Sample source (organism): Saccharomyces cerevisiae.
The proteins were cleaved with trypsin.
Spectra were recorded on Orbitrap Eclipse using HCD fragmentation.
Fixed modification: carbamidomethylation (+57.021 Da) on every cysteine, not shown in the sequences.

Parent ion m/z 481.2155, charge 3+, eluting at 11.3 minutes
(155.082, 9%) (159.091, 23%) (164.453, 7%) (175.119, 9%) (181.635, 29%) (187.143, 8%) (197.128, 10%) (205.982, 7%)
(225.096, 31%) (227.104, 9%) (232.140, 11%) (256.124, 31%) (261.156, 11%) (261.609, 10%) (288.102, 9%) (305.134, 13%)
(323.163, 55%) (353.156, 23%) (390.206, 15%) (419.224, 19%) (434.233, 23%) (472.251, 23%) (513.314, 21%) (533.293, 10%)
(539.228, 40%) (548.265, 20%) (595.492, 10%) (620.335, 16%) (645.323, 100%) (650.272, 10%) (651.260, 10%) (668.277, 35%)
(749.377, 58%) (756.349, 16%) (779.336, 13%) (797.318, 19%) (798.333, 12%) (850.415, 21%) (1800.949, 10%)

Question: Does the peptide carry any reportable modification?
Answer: None.

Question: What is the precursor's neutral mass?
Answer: With 1.00728 as the proton mass, (m/z − 1.00728) × 3 = 1440.625 Da.

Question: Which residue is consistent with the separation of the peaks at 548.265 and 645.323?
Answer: A residue mass of 97.053, that of proline (P), matches the observed gap of 97.058.

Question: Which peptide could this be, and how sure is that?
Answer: HSQWEEPEGTNK
Est. probability: 99%
Runners-up: none found

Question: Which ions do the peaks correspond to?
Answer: W immonium at 159.091 | b2 at 225.096 | internal EP at 227.104 | y2 at 261.156 | b4-NH3++ at 261.609 | y6++ at 323.163 | b3 at 353.156 | y4 at 419.224 | y5 at 548.265 | y6 at 645.323 | b5-H2O at 650.272 | b5 at 668.277 | y7-H2O at 756.349 | b6 at 797.318